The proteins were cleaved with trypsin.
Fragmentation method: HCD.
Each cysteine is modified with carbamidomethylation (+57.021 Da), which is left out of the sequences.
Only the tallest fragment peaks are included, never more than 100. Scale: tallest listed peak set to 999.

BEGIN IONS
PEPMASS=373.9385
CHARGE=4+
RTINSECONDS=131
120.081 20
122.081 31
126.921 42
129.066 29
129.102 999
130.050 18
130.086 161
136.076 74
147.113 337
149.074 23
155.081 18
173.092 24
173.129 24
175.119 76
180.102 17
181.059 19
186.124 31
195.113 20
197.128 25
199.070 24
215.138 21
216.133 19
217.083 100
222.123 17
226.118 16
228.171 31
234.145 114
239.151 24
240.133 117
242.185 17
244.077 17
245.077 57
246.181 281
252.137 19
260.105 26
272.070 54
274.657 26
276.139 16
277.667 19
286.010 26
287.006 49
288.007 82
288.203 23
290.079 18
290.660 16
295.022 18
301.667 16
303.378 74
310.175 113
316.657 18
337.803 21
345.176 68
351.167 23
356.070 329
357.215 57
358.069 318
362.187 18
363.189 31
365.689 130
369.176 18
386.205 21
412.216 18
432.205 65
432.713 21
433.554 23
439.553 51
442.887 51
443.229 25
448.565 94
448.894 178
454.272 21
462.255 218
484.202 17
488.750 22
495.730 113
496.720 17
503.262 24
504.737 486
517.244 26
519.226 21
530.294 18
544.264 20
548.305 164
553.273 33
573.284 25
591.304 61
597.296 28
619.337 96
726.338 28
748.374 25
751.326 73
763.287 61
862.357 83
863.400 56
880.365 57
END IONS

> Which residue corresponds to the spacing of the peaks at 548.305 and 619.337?
The gap amounts to 71.032; the matching residue is alanine (A) at residue mass 71.037.

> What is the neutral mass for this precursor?
From (m/z − 1.00728) × 4 we get 1491.725 Da.

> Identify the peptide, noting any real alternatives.
MQKEIDEAGKESK
Confidence in the match: very strong, 99%
Other contenders: nothing close

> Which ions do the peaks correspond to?
147.113 is y1 | 234.145 is y2 | 363.189 is y3 | 548.305 is y5 | 274.657 is y5²⁺ | 619.337 is y6 | 310.175 is y6²⁺ | 748.374 is y7 | 863.400 is y8 | 432.205 is y8²⁺ | 488.750 is y9²⁺ | 553.273 is y10²⁺ | 260.105 is b2 | 517.244 is b4 | 129.102 is y1-H2O | 130.086 is y1-NH3 | 216.133 is y2-H2O | 345.176 is y3-H2O | 173.092 is y3-H2O²⁺ | 530.294 is y5-H2O | 365.689 is y7-H2O²⁺ | 544.264 is y10-H2O²⁺ | 386.205 is int. QKE

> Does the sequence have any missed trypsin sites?
Yes, 2; the enzyme did not cut after K3 and K10.